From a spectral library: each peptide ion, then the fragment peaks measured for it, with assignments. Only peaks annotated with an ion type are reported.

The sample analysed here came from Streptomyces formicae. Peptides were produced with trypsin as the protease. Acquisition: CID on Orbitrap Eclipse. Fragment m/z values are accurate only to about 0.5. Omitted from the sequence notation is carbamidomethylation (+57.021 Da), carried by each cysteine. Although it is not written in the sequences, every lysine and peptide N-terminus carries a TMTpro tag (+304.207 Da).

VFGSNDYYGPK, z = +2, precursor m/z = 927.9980
376.20[165] [a1]
404.30[547] [b1]
451.34[183] [y1]
548.41[580] [y2]
551.34[259] [b2]
605.35[999] [y3]
695.45[113] [b4]
768.46[444] [y4]
809.49[161] [b5]
907.39[106] [b6-NH3]
918.93[176] [precursor-H2O 2+]
931.51[97] [y5]
1087.53[427] [b7]
1160.73[125] [y7]
1222.64[161] [a8]
1247.57[106] [y8]
1250.57[942] [b8]
1251.54[152] [b8 isotope]
1304.59[413] [y9]
1307.68[587] [b9]
1308.55[150] [b9 isotope]
1451.70[881] [y10]
1452.70[130] [y10 isotope]
How sure: firm, 99%

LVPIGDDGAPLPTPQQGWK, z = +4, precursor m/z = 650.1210
451.31[229] [y1]
452.34[60] [y1 isotope]
517.33[157] [b2]
518.29[37] [b2 isotope]
524.26[82] [y6 2+]
536.32[414] [b8 2+]
562.77[34] [b9-H2O 2+]
571.78[766] [b9 2+]
623.33[161] [y8 2+]
637.37[55] [y2]
679.86[34] [y9 2+]
694.44[59] [y3]
719.43[106] [y10-H2O 2+]
727.41[58] [b4]
728.44[999] [y10 2+]
1142.66[132] [b9]
1143.63[81] [b9 isotope]
How sure: firm, 99%

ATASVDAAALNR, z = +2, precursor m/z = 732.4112
376.22[166] [b1]
477.28[82] [b2]
548.28[111] [b3]
615.38[999] [y6]
616.28[79] [y6 isotope]
635.44[74] [b4]
723.37[371] [precursor-H2O 2+]
849.48[792] [b6]
850.34[76] [b6 isotope]
916.47[147] [y9]
987.54[139] [y10]
991.45[77] [b8]
1062.57[123] [b9]
1088.62[374] [y11]
1089.58[79] [y11 isotope]
1289.65[75] [b11]
How sure: firm, 99%